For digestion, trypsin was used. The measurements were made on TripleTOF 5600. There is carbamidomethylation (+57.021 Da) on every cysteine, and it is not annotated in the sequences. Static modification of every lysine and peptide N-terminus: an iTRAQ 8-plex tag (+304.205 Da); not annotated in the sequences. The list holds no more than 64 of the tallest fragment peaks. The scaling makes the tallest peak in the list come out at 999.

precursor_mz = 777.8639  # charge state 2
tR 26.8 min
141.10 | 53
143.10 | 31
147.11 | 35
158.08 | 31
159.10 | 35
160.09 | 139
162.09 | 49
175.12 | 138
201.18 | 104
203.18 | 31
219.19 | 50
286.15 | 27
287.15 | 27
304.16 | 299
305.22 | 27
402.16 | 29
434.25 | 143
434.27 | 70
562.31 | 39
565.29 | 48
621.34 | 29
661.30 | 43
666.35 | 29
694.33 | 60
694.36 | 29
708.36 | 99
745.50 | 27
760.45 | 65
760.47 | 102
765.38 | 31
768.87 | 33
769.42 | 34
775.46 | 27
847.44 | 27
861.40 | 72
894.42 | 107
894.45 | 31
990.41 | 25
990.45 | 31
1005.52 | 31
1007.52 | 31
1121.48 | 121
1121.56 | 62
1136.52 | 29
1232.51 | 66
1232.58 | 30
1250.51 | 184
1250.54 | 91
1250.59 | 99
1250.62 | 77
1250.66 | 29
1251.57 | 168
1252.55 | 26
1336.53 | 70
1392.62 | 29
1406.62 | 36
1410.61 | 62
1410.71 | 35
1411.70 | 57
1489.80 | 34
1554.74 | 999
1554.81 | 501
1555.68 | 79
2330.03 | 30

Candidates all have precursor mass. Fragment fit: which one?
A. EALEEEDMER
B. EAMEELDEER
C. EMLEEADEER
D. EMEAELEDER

(D)
How many b and y ions does each candidate match? 6 for A, 9 for B, 8 for C and 14 for D.

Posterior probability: 99%
Fragment ions:
* 304.16 = y2+
* 1251.57 = b8+
* 434.25 = b1+
* 175.12 = y1+
* 1121.48 = y9+
* 894.42 = b5+
* 861.40 = y7+
* 694.33 = b3+
* 565.29 = b2+
* 661.30 = y5+
* 768.87 = prec-H2O++
* 990.45 = y8+
* 1007.52 = b6+
* 765.38 = b4+
* 402.16 = y3-NH3+
* 666.35 = a3+
* 1136.52 = b7+
* 286.15 = y2-H2O+